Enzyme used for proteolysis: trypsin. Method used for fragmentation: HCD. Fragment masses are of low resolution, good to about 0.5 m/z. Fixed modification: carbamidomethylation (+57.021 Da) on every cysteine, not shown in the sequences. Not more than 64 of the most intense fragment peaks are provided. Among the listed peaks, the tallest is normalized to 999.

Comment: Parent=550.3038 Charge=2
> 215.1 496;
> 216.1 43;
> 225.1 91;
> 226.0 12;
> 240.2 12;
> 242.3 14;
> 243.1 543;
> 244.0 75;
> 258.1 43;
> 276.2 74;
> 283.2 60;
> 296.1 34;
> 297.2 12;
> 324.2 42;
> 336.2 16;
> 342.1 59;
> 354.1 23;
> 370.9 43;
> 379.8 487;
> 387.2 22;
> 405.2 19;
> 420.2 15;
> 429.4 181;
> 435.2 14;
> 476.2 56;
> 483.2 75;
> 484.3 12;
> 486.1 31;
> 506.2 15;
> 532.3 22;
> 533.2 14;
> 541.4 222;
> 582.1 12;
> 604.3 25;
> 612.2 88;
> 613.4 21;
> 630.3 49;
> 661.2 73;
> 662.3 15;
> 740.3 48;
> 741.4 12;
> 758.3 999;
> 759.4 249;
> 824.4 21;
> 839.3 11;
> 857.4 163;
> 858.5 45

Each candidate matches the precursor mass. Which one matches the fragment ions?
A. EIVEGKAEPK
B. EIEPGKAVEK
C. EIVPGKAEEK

Which one? C, EIVPGKAEEK.

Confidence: high
Annotated peaks:
215.1  a2
225.1  b2-H2O
243.1  b2
258.1  y2-H2O
276.2  y2
324.2  b3-H2O
342.1  b3
379.8  y7²⁺
387.2  y3-H2O
429.4  y8²⁺
476.2  y4
541.4  prec-H2O²⁺
604.3  y5
661.2  y6
662.3  y6 isotope
740.3  y7-H2O
741.4  y7-H2O isotope
758.3  y7
759.4  y7 isotope
824.4  b8
857.4  y8
858.5  y8 isotope